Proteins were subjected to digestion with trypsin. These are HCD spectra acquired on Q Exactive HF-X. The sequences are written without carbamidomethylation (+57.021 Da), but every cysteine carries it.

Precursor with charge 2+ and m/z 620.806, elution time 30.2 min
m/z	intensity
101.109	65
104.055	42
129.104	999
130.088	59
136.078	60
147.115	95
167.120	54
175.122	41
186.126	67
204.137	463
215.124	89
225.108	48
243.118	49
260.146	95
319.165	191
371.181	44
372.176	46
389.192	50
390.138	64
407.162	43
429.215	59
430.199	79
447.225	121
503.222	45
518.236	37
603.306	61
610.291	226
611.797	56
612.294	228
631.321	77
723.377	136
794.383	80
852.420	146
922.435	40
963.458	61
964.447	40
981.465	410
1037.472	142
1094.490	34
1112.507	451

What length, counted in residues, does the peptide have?
10 residues long.

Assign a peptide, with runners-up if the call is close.
KMEELYQDGK
ID confidence: 0.99

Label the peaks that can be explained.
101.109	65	a1
104.055	42	M immonium
129.104	999	y1-H2O
130.088	59	y1-NH3
136.078	60	Y immonium
147.115	95	y1
167.120	54	unassigned
175.122	41	unassigned
186.126	67	y2-H2O
204.137	463	y2
215.124	89	unassigned
225.108	48	unassigned
243.118	49	b2-NH3
260.146	95	b2
319.165	191	y3
371.181	44	b3-H2O
372.176	46	unassigned
389.192	50	b3
390.138	64	internal-MEE
407.162	43	internal-YQD
429.215	59	y4-H2O
430.199	79	y4-NH3
447.225	121	y4
503.222	45	internal-MEEL
518.236	37	b4
603.306	61	unassigned
610.291	226	y5
611.797	56	parent-H2O 2+
612.294	228	parent-NH3 2+
631.321	77	b5
723.377	136	y6
794.383	80	b6
852.420	146	y7
922.435	40	unassigned
963.458	61	y8-H2O
964.447	40	y8-NH3
981.465	410	y8
1037.472	142	b8
1094.490	34	b9
1112.507	451	y9

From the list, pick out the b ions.
b2, b3, b4, b5, b6, b8 and b9.